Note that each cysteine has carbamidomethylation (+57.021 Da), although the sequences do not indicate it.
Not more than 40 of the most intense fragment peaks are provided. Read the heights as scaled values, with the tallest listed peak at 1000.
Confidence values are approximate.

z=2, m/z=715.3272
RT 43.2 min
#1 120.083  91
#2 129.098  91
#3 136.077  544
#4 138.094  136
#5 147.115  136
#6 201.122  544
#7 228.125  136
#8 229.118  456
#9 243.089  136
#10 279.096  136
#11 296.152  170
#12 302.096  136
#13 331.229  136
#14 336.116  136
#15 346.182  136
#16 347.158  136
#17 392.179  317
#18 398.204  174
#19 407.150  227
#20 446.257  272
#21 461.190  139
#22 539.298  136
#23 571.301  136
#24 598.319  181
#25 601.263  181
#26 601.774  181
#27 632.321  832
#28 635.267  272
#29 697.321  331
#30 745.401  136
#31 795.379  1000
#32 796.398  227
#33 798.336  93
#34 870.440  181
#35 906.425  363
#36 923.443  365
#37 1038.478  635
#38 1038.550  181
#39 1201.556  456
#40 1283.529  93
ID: DIYDQYGEDALK, tentative or DLYDQYGEDALK, tentative
The sequence fits with Ile and with Leu.
Neutral mass: 1428.640 Da
Peak annotations for the leading candidate:
* 795.379 = y7+
* 632.321 = y6+
* 1038.478 = y9+
* 136.077 = imm Y
* 201.122 = a2+
* 1201.556 = y10+
* 229.118 = b2+
* 923.443 = y8+
* 906.425 = y8-NH3+
* 392.179 = b3+
* 446.257 = y4+
* 635.267 = b5+
* 601.263 = y10++
* 398.204 = y7++
* 147.115 = y1+
* 279.096 = int YD
* 302.096 = int GED
* 331.229 = y3+
* 798.336 = b6+
* 1283.529 = b11+

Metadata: Conditions of this sample: organism: Physcomitrella patens. Digest: trypsin. Data acquired on TripleTOF 5600.